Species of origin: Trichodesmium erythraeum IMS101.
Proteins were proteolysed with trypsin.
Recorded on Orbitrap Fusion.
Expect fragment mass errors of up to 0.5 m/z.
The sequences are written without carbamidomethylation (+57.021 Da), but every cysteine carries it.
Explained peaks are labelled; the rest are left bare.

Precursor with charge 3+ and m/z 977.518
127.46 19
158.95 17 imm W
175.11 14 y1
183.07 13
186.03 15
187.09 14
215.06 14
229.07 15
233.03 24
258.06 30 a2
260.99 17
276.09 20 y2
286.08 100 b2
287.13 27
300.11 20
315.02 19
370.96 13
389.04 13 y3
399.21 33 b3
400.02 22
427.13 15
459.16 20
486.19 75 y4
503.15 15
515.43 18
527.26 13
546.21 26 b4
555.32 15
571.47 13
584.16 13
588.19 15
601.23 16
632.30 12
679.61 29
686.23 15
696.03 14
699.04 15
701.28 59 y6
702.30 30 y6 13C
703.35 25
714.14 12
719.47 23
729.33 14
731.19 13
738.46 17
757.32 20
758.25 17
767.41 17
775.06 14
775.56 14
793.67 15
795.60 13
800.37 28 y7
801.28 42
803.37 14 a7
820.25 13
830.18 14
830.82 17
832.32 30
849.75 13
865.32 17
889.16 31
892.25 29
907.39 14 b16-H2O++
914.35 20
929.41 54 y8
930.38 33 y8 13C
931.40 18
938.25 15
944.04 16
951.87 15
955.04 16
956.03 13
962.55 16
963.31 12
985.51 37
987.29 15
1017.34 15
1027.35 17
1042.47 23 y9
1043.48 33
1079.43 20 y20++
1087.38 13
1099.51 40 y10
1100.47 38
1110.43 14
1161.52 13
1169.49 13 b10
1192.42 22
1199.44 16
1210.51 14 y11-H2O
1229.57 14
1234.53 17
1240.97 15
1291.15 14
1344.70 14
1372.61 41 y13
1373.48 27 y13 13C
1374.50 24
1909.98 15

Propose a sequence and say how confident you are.
#1 VWIFVEGKPLEM[Oxidation]LGSEGLEVSQPITR (99%)